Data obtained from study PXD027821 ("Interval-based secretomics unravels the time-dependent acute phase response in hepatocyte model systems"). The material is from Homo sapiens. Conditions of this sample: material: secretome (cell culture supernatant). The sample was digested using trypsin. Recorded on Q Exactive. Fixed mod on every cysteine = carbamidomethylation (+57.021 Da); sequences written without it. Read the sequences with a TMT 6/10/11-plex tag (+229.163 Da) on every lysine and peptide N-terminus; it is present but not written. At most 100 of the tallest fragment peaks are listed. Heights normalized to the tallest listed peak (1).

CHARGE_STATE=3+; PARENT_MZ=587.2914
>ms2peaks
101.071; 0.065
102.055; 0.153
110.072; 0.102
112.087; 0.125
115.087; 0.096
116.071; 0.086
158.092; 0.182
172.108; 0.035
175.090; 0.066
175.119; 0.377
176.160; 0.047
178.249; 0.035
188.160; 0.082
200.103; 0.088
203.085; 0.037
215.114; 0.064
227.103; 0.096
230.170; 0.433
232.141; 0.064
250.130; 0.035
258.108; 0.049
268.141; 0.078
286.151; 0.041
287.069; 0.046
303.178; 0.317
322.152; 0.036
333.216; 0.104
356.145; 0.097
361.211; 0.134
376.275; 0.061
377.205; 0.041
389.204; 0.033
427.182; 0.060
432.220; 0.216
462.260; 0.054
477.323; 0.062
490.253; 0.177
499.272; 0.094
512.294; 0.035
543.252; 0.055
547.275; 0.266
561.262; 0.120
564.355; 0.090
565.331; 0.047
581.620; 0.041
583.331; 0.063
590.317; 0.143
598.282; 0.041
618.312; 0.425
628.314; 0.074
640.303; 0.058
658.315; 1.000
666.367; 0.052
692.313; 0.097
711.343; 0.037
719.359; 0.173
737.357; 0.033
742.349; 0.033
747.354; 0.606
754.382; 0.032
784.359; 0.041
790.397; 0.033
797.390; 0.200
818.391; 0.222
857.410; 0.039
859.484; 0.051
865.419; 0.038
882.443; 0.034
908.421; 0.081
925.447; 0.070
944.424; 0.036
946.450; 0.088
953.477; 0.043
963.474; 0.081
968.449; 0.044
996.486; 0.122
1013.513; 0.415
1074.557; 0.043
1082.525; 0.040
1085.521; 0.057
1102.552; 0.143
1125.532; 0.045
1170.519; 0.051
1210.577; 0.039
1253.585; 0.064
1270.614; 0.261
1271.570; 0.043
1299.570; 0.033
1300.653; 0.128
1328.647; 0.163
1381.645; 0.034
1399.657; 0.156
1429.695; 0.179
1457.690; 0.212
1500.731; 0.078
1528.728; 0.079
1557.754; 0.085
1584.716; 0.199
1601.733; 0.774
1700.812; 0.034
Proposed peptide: MEGAEAQRPEEAGR
Probability correct: 0.99
Formula: C68[13C]4H119N22[15N]O26S
Error: +0.1 ppm
Intensity explained: 71%
Bonds covered: 13 of 13
Taxon: Homo sapiens
Order taken from the database: none
Labelled peaks:
- 658.315: y6
- 747.354: b5
- 230.170: whole tag
- 618.312: b4
- 1013.513: y9
- 175.119: y1
- 303.178: y3
- 547.275: b3
- 1270.614: y12
- 818.391: b6
- 432.220: y4
- 1457.690: b11
- 797.390: y7-NH3
- 158.092: y1-NH3
- 1429.695: a11
- 490.253: b2
- 719.359: a5
- 1328.647: b10
- 1399.657: y13
- 102.055: imm(E)
- 590.317: a4
- 1102.552: b8
- 361.211: b1
- 1300.653: a10
- 112.087: imm(R-NH3)
- 996.486: y9-NH3
- 561.262: y5
- 333.216: a1
- 356.145: int(PEE)
- 227.103: int(PE)
- 200.103: int(AQ)
- 946.450: b7
- 1528.728: b12
- 1500.731: a12
- 925.447: y8-NH3
- 101.071: imm(Q)
- 215.114: y2-NH3
- 232.141: y2
- 1253.585: y12-NH3
- 427.182: int(PEEA)
- 640.303: y6-H2O
- 1085.521: b8-NH3
- 543.252: y5-H2O
- 462.260: a2
- 258.108: int(EGA)
- 1125.532: y10-NH3
- 1074.557: a8
- 581.620: precursor-NH3+++
- 286.151: y3-NH3
- 172.108: int(AQ-CO)
- 1381.645: y13-H2O
- 790.397: a6